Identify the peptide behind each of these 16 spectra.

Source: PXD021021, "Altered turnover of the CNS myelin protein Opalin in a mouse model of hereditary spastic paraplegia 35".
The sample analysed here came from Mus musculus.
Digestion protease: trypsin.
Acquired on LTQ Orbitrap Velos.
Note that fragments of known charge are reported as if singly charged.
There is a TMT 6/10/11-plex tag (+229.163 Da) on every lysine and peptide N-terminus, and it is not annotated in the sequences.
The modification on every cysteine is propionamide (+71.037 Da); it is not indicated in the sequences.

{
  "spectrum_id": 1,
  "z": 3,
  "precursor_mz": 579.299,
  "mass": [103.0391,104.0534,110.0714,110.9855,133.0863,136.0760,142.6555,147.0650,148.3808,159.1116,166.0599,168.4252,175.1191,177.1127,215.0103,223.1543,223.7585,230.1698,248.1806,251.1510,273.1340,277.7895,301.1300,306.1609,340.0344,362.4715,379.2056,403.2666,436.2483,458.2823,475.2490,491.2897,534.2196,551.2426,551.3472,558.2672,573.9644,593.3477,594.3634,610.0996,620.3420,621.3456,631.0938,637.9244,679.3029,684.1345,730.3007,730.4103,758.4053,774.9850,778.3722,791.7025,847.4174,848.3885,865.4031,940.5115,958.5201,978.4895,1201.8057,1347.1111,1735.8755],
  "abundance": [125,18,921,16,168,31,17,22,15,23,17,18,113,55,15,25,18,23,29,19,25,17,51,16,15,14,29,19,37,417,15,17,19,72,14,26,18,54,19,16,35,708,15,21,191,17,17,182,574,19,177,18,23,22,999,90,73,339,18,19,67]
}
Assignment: LDYHISVQNMMR
Match confidence: secure
PTMs: only the fixed ones | Theoretical neutral mass: 1734.8748 Da | Organism: Mus musculus
Labelled peaks:
imm M	104.0534
imm H	110.0714
imm Y	136.0760
y1	175.1191
HI-CO internal	223.1543
whole tag	230.1698
HI internal	251.1510
YH-CO internal	273.1340
YH internal	301.1300
y2	306.1609
b5 2+	436.2483
b2	458.2823
y4-NH3	534.2196
y4	551.2426
a3	593.3477
b3	621.3456
y5	679.3029
a4	730.4103
b4	758.4053
y6	778.3722
y7	865.4031
b6-H2O	940.5115
b6	958.5201
y8	978.4895
precursor	1735.8755

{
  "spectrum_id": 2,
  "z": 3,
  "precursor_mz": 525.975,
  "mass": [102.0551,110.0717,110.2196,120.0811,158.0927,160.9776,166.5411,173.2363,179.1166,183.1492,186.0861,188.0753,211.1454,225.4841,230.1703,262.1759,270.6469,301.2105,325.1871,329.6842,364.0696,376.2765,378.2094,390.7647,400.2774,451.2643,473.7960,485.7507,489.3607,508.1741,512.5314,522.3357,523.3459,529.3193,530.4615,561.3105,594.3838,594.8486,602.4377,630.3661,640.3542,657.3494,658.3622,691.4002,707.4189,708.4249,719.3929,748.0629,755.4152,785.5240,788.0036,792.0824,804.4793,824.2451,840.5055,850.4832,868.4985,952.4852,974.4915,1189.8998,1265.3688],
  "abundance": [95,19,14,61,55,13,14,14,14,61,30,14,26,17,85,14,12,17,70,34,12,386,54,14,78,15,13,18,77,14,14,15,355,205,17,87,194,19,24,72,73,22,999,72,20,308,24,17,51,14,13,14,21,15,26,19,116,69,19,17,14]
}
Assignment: AVEEPLNAFK
Match confidence: secure
PTMs: only the fixed ones | Theoretical neutral mass: 1574.9074 Da | Organism: Mus musculus
Labelled peaks:
imm E	102.0551
imm F	120.0811
NA-CO internal	158.0927
PL-CO internal	183.1492
NA internal	186.0861
PL internal	211.1454
whole tag	230.1703
y2 2+	262.1759
b1	301.2105
PLN internal	325.1871
y1	376.2765
b2	400.2774
y2	523.3459
b3	529.3193
y3	594.3838
a4	630.3661
b4-H2O	640.3542
b4	658.3622
y4-NH3	691.4002
y4	708.4249
b5	755.4152
y5-NH3	804.4793
a6	840.5055
b6-H2O	850.4832
b6	868.4985

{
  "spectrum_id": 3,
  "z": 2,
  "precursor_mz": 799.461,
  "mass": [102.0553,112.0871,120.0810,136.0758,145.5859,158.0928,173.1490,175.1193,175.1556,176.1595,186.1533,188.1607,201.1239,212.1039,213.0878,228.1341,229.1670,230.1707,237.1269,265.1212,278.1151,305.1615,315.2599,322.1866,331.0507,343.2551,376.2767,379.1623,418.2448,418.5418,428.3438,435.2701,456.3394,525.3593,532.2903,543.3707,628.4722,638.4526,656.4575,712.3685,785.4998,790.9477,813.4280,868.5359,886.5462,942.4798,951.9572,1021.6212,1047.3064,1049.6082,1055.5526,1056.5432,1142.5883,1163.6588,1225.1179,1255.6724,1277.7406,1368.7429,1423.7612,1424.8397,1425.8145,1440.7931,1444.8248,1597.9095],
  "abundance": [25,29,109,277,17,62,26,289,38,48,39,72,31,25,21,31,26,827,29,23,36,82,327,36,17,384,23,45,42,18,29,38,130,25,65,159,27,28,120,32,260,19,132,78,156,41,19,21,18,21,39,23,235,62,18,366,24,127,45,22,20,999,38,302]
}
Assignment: IISLETYNLFR
Match confidence: secure
PTMs: only the fixed ones | Theoretical neutral mass: 1596.9078 Da | Organism: Mus musculus
Labelled peaks:
imm E	102.0553
imm R-NH3	112.0871
imm F	120.0810
imm Y	136.0758
y1-NH3	158.0928
y1	175.1193
IS internal	201.1239
NL internal	228.1341
whole tag	230.1707
TY internal	265.1212
YN internal	278.1151
y2-NH3	305.1615
a1	315.2599
y2	322.1866
b1	343.2551
TYN internal	379.1623
y3-NH3	418.2448
a2	428.3438
y3	435.2701
b2	456.3394
b3-H2O	525.3593
y4-NH3	532.2903
b3	543.3707
b4-H2O	638.4526
b4	656.4575
b5	785.4998
precursor-NH3 2+	790.9477
y6	813.4280
b6-H2O	868.5359
b6	886.5462
y7	942.4798
a7	1021.6212
b7	1049.6082
y8	1055.5526
y9	1142.5883
b8	1163.6588
y10	1255.6724
precursor	1597.9095

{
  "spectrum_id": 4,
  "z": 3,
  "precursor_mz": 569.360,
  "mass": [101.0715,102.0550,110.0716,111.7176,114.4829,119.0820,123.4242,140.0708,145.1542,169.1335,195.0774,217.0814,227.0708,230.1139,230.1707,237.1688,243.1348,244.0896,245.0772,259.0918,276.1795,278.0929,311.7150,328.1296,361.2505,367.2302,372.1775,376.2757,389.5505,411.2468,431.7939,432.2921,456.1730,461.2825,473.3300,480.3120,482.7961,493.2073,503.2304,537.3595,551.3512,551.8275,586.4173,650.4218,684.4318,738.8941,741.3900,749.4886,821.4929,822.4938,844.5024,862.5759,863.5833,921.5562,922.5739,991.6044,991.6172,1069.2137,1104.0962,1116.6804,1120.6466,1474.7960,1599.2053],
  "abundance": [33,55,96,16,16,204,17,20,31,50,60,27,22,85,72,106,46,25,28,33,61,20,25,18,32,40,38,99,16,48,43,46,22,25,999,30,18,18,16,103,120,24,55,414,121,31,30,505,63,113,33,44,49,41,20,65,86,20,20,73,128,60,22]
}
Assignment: HIAVVLEEIPK
Match confidence: secure
PTMs: only the fixed ones | Theoretical neutral mass: 1705.0544 Da | Organism: Mus musculus
Labelled peaks:
imm E	102.0550
imm H	110.0716
whole tag	230.1707
y2 2+	237.1688
LE internal	243.1348
EE internal	259.0918
b3 2+	276.1795
b1	367.2302
LEE internal	372.1775
y1	376.2757
b6 2+	431.7939
b6 2+ isotope	432.2921
y2	473.3300
b2	480.3120
b3	551.3512
b8-H2O 2+	551.8275
y3	586.4173
b4	650.4218
b5	749.4886
y5	844.5024
b6	862.5759
b7	991.6172

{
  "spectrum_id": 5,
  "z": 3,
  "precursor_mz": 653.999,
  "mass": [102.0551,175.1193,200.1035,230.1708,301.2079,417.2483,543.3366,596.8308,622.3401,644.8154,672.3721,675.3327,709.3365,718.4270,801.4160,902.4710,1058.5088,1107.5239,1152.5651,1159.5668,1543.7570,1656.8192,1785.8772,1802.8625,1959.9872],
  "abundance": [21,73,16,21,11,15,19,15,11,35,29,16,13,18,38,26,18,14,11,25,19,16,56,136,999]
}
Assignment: ALEEEQEAREELER
Match confidence: secure
PTMs: only the fixed ones | Theoretical neutral mass: 1958.9748 Da | Organism: Mus musculus
Labelled peaks:
imm E	102.0551
y1	175.1193
whole tag	230.1708
b1	301.2079
y3	417.2483
b3	543.3366
y10 2+	644.8154
b4	672.3721
y5	675.3327
y11 2+	709.3365
b5	801.4160
y7	902.4710
b7	1058.5088
y9	1159.5668
b11	1543.7570
b12	1656.8192
b13	1785.8772
precursor	1959.9872

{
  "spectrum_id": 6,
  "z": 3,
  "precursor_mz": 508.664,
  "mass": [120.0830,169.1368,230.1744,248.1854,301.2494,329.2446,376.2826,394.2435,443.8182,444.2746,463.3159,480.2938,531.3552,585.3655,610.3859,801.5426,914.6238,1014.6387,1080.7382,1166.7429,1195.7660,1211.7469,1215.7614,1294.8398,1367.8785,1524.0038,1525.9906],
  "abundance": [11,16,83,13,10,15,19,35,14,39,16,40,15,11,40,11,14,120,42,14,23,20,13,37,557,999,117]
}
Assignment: VDKIFSK
Match confidence: probable
PTMs: only the fixed ones | Theoretical neutral mass: 1522.9691 Da | Organism: Mus musculus
Labelled peaks:
imm F	120.0830
whole tag	230.1744
a1	301.2494
b1	329.2446
y1	376.2826
b2	444.2746
y2	463.3159
b5 2+	531.3552
y3	610.3859
b3	801.5426
b4	914.6238
y5	1080.7382
y6	1195.7660
precursor	1524.0038

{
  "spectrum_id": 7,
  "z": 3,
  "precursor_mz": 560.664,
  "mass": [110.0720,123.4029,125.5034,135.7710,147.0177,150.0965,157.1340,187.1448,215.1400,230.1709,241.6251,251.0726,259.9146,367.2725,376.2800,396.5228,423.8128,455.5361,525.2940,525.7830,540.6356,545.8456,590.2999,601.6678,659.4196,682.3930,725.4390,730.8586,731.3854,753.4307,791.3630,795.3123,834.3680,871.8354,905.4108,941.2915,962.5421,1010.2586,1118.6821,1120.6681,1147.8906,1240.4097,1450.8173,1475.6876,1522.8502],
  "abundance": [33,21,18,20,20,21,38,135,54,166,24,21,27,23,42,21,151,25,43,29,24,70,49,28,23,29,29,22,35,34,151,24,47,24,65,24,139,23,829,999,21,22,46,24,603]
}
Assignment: SASDEDLKK
Match confidence: probable
PTMs: only the fixed ones | Theoretical neutral mass: 1678.9710 Da | Organism: Mus musculus
Labelled peaks:
whole tag	230.1709
y2 2+	367.2725
y1	376.2800
y3 2+	423.8128
y5 2+	545.8456
b4	590.2999
y8 2+	682.3930
b6	834.3680

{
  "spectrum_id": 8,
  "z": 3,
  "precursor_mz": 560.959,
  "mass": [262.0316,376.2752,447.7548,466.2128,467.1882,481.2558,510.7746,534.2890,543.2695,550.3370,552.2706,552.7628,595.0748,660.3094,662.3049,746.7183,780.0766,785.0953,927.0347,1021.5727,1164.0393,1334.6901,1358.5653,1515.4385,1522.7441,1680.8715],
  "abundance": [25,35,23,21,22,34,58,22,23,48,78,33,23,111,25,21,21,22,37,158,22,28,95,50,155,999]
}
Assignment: EGEDDRTVCK
Match confidence: probable
PTMs: only the fixed ones | Theoretical neutral mass: 1679.8554 Da | Organism: Mus musculus
Labelled peaks:
y1	376.2752
b6 2+	466.2128
b4	660.3094
y6	1021.5727
precursor	1680.8715

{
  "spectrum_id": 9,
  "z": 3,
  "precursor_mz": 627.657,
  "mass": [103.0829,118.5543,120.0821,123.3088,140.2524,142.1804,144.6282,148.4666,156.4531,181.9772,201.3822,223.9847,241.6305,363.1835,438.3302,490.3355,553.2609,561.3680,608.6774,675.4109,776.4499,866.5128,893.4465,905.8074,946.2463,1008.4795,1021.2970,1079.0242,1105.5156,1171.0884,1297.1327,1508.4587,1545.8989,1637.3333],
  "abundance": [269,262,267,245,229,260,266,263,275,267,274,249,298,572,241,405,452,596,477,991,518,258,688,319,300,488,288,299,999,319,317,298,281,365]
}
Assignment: IFANTPDSGCVLGMR
Match confidence: probable
PTMs: only the fixed ones | Theoretical neutral mass: 1879.9487 Da | Organism: Mus musculus
Labelled peaks:
imm F	120.0821
y3	363.1835
b2	490.3355
y10 2+	553.2609
b3	561.3680
b4	675.4109
b5	776.4499
y8	893.4465
y9	1008.4795
y10	1105.5156

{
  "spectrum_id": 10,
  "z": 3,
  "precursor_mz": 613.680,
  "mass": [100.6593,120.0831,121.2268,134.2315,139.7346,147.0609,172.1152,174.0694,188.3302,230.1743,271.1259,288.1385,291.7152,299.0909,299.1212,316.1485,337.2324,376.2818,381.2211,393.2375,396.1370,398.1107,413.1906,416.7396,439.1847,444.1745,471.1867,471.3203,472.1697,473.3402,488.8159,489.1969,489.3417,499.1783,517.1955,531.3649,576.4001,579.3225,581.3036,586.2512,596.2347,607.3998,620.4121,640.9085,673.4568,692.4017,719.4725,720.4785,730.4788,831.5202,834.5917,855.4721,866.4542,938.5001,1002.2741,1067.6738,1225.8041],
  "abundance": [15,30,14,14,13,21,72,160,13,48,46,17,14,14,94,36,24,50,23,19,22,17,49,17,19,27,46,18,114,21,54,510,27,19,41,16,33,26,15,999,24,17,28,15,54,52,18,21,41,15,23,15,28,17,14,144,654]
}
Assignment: YWLCAATGPSIK
Match confidence: probable
PTMs: only the fixed ones | Theoretical neutral mass: 1838.0166 Da | Organism: Mus musculus
Labelled peaks:
whole tag	230.1743
y4 2+	337.2324
y1	376.2818
b1	393.2375
y3	576.4001
b2	579.3225
y4	673.4568
b3	692.4017
y5	730.4788
y6	831.5202
b4	866.4542

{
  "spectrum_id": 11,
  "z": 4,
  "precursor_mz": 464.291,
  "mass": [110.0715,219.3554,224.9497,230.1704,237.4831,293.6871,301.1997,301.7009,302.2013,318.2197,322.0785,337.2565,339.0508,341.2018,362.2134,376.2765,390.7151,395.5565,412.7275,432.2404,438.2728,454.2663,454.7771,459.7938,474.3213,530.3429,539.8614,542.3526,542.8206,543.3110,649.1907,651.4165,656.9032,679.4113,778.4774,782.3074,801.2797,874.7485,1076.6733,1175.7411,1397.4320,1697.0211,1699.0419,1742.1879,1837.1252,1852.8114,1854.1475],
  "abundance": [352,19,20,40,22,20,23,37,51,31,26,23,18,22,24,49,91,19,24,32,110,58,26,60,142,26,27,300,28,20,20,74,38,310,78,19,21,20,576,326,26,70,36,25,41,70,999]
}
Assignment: IAQHVEDVKK
Match confidence: secure
PTMs: only the fixed ones | Theoretical neutral mass: 1853.1343 Da | Organism: Mus musculus
Labelled peaks:
imm H	110.0715
whole tag	230.1704
y1	376.2765
y7 3+	438.2728
b6 2+	454.2663
precursor-H2O 4+	459.7938
y4 2+	474.3213
b3	542.3526
a4	651.4165
y7 2+	656.9032
b4	679.4113
b5	778.4774
y5	1076.6733
y6	1175.7411
precursor	1854.1475

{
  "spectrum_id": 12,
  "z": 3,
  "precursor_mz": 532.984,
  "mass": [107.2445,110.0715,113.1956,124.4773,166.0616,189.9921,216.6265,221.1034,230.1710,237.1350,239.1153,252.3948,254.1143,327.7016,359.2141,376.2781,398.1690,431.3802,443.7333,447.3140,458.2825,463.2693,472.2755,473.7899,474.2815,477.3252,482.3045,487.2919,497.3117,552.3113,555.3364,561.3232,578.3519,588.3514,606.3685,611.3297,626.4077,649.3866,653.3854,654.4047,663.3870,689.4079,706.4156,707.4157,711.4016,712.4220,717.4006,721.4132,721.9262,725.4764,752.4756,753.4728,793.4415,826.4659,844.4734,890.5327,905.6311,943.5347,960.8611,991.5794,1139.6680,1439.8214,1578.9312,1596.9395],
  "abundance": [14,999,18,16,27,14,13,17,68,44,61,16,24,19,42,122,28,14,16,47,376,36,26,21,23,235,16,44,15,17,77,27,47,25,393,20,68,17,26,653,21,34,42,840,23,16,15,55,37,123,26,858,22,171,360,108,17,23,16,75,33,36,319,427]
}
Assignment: EVPVVHTETK
Match confidence: secure
PTMs: only the fixed ones | Theoretical neutral mass: 1595.9289 Da | Organism: Mus musculus
Labelled peaks:
imm H	110.0715
HT-H2O internal	221.1034
whole tag	230.1710
VH internal	237.1350
HT internal	239.1153
b1	359.2141
y1	376.2781
b2	458.2825
y6-H2O 2+	463.2693
y6 2+	472.2755
y2	477.3252
b7-H2O 2+	487.2919
b3	555.3364
y3-H2O	588.3514
y3	606.3685
a4	626.4077
b4	654.4047
y4-H2O	689.4079
y4	707.4157
a5	725.4764
b5	753.4728
y5-H2O	826.4659
y5	844.4734
b6	890.5327
b7	991.5794
y8	1139.6680
precursor	1596.9395

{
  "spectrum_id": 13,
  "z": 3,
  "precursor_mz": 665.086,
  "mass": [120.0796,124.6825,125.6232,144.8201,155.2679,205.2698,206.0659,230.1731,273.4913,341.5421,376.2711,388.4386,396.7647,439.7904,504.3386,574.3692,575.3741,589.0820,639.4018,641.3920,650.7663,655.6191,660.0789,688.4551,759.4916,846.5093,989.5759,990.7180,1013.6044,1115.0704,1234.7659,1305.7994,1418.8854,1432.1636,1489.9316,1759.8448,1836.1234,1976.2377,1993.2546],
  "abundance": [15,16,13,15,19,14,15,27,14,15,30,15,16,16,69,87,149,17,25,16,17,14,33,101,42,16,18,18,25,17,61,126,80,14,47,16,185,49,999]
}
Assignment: VKVTFNSALAQK
Match confidence: secure
PTMs: only the fixed ones | Theoretical neutral mass: 1992.2340 Da | Organism: Mus musculus
Labelled peaks:
imm F	120.0796
whole tag	230.1731
y1	376.2711
y2	504.3386
b6 2+	574.3692
y3	575.3741
y4	688.4551
y5	759.4916
y6	846.5093
b7	1234.7659
b8	1305.7994
b9	1418.8854
b10	1489.9316
precursor	1993.2546

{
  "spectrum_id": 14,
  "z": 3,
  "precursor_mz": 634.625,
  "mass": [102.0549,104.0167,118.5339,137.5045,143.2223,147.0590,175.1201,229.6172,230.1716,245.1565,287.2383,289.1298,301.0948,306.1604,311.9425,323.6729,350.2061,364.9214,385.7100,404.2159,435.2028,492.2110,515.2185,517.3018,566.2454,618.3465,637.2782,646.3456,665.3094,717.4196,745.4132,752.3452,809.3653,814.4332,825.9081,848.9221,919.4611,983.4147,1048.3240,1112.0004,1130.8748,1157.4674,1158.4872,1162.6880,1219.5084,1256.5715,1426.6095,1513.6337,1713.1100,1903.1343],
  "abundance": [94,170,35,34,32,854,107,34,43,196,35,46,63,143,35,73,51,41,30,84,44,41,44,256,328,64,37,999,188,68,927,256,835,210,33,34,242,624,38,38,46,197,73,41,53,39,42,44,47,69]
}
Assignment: CIEVCCGSVMEMR
Match confidence: secure
PTMs: only the fixed ones | Theoretical neutral mass: 1900.8540 Da | Organism: Mus musculus
Labelled peaks:
imm E	102.0549
y1	175.1201
whole tag	230.1716
y2	306.1604
b1	404.2159
y3	435.2028
y8 2+	492.2110
b2	517.3018
y4	566.2454
a3	618.3465
b3	646.3456
y5	665.3094
a4	717.4196
b4	745.4132
y6	752.3452
y7	809.3653
b5	919.4611
y8	983.4147
y9	1157.4674

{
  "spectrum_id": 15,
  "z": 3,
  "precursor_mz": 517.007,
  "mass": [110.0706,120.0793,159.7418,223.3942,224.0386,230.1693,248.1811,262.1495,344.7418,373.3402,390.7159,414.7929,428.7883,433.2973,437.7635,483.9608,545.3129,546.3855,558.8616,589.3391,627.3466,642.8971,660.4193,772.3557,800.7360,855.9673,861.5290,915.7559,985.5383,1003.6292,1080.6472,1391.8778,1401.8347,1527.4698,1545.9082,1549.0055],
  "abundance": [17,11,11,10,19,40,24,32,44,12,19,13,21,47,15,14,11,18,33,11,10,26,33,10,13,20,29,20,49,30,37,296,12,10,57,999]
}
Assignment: TKPAFIGK
Match confidence: probable
PTMs: only the fixed ones | Theoretical neutral mass: 1548.0008 Da
Labelled peaks:
imm F	120.0793
whole tag	230.1693
b2 2+	344.7418
b4 2+	428.7883
y2	433.2973
y3	546.3855
b6 2+	558.8616
y6	861.5290
b5	1003.6292
precursor	1549.0055

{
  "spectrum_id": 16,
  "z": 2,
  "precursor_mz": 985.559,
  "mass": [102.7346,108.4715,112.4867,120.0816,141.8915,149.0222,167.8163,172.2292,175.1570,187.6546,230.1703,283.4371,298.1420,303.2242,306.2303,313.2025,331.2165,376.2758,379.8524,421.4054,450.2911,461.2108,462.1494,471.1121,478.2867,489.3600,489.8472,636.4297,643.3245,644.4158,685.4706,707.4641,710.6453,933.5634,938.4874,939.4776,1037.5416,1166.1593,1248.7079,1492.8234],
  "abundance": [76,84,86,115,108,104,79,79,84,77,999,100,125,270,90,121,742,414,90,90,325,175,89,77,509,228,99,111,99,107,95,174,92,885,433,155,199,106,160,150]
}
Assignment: TFPFSEVPEAFLK
Match confidence: secure
PTMs: only the fixed ones | Theoretical neutral mass: 1969.0966 Da | Organism: Mus musculus
Labelled peaks:
imm F	120.0816
whole tag	230.1703
PEA internal	298.1420
a1	303.2242
b1	331.2165
y1	376.2758
a2	450.2911
b2	478.2867
y2	489.3600
y3	636.4297
y4	707.4641
y6	933.5634
b6	938.4874
b7	1037.5416
y9	1248.7079
y11	1492.8234